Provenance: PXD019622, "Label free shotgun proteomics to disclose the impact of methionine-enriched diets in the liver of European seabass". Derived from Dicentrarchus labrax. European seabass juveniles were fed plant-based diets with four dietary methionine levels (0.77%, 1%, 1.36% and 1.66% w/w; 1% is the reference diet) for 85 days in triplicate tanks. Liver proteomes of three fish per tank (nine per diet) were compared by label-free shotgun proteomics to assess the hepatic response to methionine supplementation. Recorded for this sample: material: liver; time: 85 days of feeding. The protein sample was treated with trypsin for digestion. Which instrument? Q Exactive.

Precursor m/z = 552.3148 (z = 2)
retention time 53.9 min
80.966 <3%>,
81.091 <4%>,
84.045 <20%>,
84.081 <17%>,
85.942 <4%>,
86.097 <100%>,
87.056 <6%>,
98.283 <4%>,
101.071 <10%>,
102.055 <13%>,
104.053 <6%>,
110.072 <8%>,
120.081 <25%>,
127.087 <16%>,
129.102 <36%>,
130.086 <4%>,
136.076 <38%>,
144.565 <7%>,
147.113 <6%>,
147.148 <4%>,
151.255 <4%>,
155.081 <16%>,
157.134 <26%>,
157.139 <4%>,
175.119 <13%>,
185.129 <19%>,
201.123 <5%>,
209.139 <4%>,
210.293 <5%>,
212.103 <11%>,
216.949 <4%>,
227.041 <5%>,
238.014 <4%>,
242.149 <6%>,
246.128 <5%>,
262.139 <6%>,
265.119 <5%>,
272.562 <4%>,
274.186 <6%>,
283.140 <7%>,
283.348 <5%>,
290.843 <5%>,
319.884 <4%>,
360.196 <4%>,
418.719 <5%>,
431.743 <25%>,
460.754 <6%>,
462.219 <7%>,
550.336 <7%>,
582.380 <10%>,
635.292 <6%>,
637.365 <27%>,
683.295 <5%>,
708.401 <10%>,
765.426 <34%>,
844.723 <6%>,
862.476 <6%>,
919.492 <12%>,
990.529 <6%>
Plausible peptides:
  IAGPGASYIVR, 99%
Formula: C50H82N14O14
Mass error: +1.4 ppm
Bonds covered: 9 of 10
Observed mass: 1102.615 Da
Order not shown by the fragments: Y8-I9
Assigned peaks: 86.10 -> imm(L/I); 136.08 -> imm(Y); 765.43 -> y7+; 637.37 -> y5+; 157.13 -> a2+; 431.74 -> y8++; 185.13 -> b2+; 155.08 -> int GP; 127.09 -> int GP-CO; 175.12 -> y1+; 919.49 -> y9+; 212.10 -> int GPG; 708.40 -> y6+; 550.34 -> y4+; 283.14 -> int AGPG; 862.48 -> y8+; 242.15 -> b3+; 274.19 -> y2+; 990.53 -> y10+